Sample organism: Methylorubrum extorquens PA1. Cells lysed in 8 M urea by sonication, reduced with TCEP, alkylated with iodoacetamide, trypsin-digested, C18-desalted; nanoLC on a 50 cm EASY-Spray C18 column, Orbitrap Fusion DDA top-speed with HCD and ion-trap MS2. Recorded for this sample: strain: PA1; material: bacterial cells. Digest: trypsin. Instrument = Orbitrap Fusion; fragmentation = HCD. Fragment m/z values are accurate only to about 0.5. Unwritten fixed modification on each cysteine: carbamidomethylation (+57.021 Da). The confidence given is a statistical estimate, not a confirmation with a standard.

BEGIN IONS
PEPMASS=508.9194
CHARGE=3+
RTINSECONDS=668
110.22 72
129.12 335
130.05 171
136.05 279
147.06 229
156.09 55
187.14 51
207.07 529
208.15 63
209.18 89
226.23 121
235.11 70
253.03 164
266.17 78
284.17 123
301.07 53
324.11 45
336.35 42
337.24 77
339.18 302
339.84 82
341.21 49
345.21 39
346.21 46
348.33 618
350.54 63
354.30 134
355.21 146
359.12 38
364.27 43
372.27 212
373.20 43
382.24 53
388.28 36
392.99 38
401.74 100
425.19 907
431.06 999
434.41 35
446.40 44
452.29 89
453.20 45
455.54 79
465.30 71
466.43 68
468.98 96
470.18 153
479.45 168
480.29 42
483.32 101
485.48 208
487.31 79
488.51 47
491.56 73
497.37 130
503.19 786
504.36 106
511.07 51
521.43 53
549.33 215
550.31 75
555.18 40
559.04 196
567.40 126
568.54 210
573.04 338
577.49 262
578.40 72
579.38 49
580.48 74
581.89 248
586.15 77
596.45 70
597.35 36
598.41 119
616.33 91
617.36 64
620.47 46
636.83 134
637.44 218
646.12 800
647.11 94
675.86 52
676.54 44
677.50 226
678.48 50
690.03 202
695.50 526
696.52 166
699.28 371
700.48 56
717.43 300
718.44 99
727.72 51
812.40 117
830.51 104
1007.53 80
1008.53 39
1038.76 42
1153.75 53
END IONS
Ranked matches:
1) AYHDETLPKDAHK 99%
PTMs: none; Formula: C67H101N19O22; Theoretical neutral mass: 1523.7369 Da; Error: -0.3 ppm; Cleavages seen: 12 of 12; Measured neutral mass: 1523.736 Da; Order not fixed by the main ion series: none
Interpreted peaks:
110.22: Imm-H
129.12: y1-H2O
136.05: Imm-Y
147.06: y1
207.07: a2
235.11: b2
284.17: y2
348.33: y6^2
354.30: b3-H2O
355.21: y3
372.27: b3
373.20: b3+i
431.06: y11^3
452.29: y4-H2O
470.18: y4
485.48: y12^3
487.31: b4
503.19: precursor-H2O^3
568.54: y10-H2O^2
580.48: y5-H2O
598.41: y5
616.33: b5
646.12: y11^2
690.03: b12^2
695.50: y6
696.52: y6+i
717.43: b6
718.44: b6+i
727.72: y12^2
812.40: b7-H2O
830.51: b7
1038.76: y9
1153.75: y10